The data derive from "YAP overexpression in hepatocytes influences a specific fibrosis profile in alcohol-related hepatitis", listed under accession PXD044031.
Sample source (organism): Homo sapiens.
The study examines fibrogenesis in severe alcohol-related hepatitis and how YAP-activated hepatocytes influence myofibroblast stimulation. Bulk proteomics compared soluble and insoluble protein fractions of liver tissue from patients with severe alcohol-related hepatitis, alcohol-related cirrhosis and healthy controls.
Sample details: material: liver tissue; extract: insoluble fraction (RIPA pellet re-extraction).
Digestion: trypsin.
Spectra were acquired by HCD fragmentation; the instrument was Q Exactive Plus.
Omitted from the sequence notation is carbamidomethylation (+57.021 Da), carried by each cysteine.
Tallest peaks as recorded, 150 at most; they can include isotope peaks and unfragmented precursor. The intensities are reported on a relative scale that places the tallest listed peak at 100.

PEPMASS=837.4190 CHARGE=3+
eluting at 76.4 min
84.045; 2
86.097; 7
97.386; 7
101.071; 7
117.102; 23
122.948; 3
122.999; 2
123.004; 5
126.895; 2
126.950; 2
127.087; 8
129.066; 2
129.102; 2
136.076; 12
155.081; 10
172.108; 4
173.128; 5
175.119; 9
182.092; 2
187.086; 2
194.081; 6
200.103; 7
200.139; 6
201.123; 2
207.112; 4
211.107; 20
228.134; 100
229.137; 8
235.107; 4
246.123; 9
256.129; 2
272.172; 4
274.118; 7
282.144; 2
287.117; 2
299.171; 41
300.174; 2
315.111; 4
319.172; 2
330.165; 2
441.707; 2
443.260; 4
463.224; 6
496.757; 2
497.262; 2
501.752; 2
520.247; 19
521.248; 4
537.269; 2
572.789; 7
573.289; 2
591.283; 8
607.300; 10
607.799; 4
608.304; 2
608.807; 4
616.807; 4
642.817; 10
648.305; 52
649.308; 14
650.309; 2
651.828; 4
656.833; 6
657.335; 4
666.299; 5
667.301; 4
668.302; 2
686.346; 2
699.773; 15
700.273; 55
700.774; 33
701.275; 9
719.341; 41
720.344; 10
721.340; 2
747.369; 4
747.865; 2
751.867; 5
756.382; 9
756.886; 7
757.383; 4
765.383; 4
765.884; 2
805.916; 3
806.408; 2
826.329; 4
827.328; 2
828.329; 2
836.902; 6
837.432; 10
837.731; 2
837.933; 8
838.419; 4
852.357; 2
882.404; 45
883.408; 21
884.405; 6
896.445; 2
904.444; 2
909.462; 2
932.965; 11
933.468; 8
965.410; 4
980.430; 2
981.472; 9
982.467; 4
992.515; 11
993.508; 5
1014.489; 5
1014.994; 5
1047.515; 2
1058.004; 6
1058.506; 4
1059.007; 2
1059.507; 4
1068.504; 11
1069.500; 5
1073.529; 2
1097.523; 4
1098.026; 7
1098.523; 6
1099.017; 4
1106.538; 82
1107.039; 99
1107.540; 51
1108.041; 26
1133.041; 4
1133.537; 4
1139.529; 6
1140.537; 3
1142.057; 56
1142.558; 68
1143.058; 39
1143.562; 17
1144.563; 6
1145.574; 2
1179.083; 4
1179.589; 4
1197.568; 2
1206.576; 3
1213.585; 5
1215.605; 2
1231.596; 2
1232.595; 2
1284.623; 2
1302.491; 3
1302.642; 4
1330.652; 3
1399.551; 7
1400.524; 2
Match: VQAPSYGARPVSSAASVYAGAGGSGSR (confidence 99%)
Theoretical neutral mass: 2509.2310 Da; Mass error: +1.7 ppm; Explained intensity: 70%; Bonds covered: 16 of 26; Taxon: Homo sapiens; Neutral mass: 2509.235 Da; Specificity: one end was not made by the enzyme; Stretches of unproven order: V1-Q2, G7-A14, G23-S24, G25-S26
Peaks accounted for: 84.05 = Imm-Q-NH3, 101.07 = Imm-Q, 129.07 = int. GA, 136.08 = Imm-Y, 172.11 = int. QA-CO, 175.12 = y_1, 200.10 = int. QA, 200.14 = a_2, 207.11 = int. YA-CO, 211.11 = b_2-NH3, 228.13 = b_2, 229.14 = b_2 isotope, 235.11 = int. YA, 256.13 = int. APS, 282.14 = b_3-NH3, 299.17 = b_3, 300.17 = b_3 isotope, 319.17 = y_3, 441.71 = y_10^2, 463.22 = y_5, 520.25 = y_6, 521.25 = y_6 isotope, 591.28 = y_7, 648.31 = y_8, 649.31 = y_8 isotope, 650.31 = y_8 2nd isotope, 686.35 = b_14^2, 719.34 = y_9, 720.34 = y_9 isotope, 756.38 = b_16-H2O^2, 756.89 = b_16-H2O^2 isotope, 757.38 = b_16-H2O^2 2nd isotope, 765.38 = b_16^2, 765.88 = b_16^2 isotope, 805.92 = b_17-H2O^2, 806.41 = b_17-NH3^2, 882.40 = y_10, 883.41 = y_10 isotope, 884.41 = y_10 2nd isotope, 896.45 = b_18^2, 932.97 = y_21^2, 933.47 = y_21^2 isotope, 981.47 = y_11, 982.47 = y_11 isotope, 1014.49 = y_22^2, 1014.99 = y_22^2 isotope, 1058.00 = y_23^2, 1058.51 = y_23^2 isotope, 1059.01 = y_23^2 2nd isotope, 1059.51 = y_23^2 3rd isotope, 1068.50 = y_12, 1069.50 = y_12 isotope, 1097.52 = y_24-H2O^2, 1098.03 = y_24-NH3^2, 1098.52 = y_24-NH3^2 isotope, 1099.02 = y_24-NH3^2 2nd isotope, 1106.54 = y_24^2, 1107.04 = y_24^2 isotope, 1107.54 = y_24^2 2nd isotope, 1108.04 = y_24^2 3rd isotope, 1133.04 = y_25-H2O^2, 1133.54 = y_25-H2O^2 isotope, 1142.06 = y_25^2, 1142.56 = y_25^2 isotope, 1143.06 = y_25^2 2nd isotope, 1143.56 = y_25^2 3rd isotope, 1197.57 = y_26-NH3^2